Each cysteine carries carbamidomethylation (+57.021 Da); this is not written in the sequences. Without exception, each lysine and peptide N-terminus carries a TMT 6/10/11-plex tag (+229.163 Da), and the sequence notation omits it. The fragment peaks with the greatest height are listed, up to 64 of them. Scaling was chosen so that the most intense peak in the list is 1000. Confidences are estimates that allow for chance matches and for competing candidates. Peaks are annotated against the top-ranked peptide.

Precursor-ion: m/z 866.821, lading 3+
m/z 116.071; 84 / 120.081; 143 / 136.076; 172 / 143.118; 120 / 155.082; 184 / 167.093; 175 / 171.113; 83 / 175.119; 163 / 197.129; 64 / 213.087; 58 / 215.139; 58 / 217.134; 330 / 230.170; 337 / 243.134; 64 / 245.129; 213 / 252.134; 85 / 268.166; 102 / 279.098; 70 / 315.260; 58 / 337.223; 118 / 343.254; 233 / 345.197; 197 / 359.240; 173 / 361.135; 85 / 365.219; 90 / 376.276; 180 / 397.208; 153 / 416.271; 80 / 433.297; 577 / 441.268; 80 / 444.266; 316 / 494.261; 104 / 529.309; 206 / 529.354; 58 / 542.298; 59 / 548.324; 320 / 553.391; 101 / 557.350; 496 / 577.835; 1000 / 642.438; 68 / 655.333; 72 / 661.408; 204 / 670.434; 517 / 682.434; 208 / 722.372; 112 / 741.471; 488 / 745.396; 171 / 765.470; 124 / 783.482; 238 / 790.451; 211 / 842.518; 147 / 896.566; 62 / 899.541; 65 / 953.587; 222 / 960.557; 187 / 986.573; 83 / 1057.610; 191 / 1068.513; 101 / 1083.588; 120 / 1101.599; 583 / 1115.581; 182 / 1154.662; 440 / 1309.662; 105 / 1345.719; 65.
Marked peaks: y1 (376.276), y2 (433.297), y3 (548.324), y4 (661.408), y5 (790.451), y7 (960.557), y8 (1057.610), y8++ (529.309), y9 (1154.662), y9++ (577.835), b1 (345.197), b2 (444.266), b3 (557.350), b4 (670.434), b5 (741.471), b6 (842.518), b7 (899.541), b8 (986.573), b9 (1101.599), b11 (1345.719), b9-H2O (1083.588), a2 (416.271), a3 (529.354), a4 (642.438), internal-GI-CO (143.118), internal-PG (155.082), internal-GI (171.113), internal-VP (197.129), internal-DP (213.087), internal-IE-CO (215.139), internal-PF-CO (217.134), internal-IE (243.134), internal-PF (245.129), internal-PPG (252.134), internal-PGI (268.166), internal-TGSD (361.135), internal-PPGI (365.219), internal-PGIE (397.208), internal-PPGIE (494.261), imm(F) (120.081), tag ion (230.170)
Peptide candidates:
1) DVILATGSDPFVPPGIEIDGK (confidence 99%)
PTMs: only the fixed ones; Elemental formula: C113[13C]8H194N24[15N]2O36; Monoisotopic mass: 2597.4358 Da; Share of listed intensity explained: 75%; Cleavages seen: 18 of 20; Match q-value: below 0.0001

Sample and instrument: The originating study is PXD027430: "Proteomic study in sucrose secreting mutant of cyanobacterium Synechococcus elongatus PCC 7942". Sample from Synechococcus elongatus PCC 7942 = FACHB-805. Conditions of this sample: strain: PCC 7942. The digestion used trypsin. Spectrometer: Q Exactive HF.